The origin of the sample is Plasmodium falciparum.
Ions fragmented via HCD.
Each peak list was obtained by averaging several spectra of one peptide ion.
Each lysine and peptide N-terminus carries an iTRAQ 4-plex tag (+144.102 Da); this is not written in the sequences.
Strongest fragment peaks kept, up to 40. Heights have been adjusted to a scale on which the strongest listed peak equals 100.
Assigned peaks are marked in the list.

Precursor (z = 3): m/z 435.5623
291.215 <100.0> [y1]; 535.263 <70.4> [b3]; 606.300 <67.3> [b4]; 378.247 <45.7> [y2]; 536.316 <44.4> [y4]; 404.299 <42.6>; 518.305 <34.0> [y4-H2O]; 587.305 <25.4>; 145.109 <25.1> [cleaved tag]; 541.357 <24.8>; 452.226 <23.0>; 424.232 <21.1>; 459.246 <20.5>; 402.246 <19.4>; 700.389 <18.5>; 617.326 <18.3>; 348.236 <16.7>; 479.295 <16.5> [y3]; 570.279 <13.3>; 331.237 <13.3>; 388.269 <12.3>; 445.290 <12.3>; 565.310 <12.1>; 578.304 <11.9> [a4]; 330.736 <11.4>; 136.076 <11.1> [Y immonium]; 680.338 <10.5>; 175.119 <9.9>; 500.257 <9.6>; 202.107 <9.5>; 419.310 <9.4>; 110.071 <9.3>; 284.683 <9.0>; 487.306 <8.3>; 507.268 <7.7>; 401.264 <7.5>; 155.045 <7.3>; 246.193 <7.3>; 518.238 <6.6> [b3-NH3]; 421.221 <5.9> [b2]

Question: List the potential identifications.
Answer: FENAYGTSK (almost certain)

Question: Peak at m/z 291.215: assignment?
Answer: You are looking at y1 at m/z 291.215, which corresponds to the last residue (K), charge 1+.